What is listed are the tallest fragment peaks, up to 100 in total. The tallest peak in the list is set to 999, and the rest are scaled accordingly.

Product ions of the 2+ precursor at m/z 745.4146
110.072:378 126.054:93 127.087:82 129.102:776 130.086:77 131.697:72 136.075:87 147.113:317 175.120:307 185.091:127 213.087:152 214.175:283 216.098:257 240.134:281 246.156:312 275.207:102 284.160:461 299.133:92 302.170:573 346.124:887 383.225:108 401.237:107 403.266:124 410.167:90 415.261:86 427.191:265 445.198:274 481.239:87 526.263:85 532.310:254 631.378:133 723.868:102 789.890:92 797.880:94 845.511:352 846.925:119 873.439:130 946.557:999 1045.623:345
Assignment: AGTNTVTTLVEQKK
Confidence: 99%
Not ruled out: -
Molecular formula: C63H112N18O23 | Monoisotopic mass: 1488.8148 Da | Precursor mass error: -0.1 ppm | Explained intensity: 54% | Backbone bonds with an ion: 8 of 13 | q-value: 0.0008 | Protein: 60S ribosomal protein L7a (DPMN_156138, A0A9D4J7A4) | Protein's organism: Dreissena polymorpha | Neutral mass: 1488.815 Da | Order not shown by the fragments: A1-T5, T8-L9
Marked peaks:
| m/z | ion |
|---|---|
| 129.102 | y1-H2O |
| 130.086 | y1-NH3 |
| 147.113 | y1 |
| 275.207 | y2 |
| 284.160 | internal TVT-H2O |
| 302.170 | internal TVT |
| 403.266 | y3 |
| 427.191 | b5-H2O |
| 445.198 | b5 |
| 526.263 | b6-H2O |
| 532.310 | y4 |
| 631.378 | y5 |
| 845.511 | y7 |
| 946.557 | y8 |
| 1045.623 | y9 |

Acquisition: Species of origin: Dreissena polymorpha. The protein sample was treated with trypsin for digestion. Spectra were acquired on Q Exactive HF.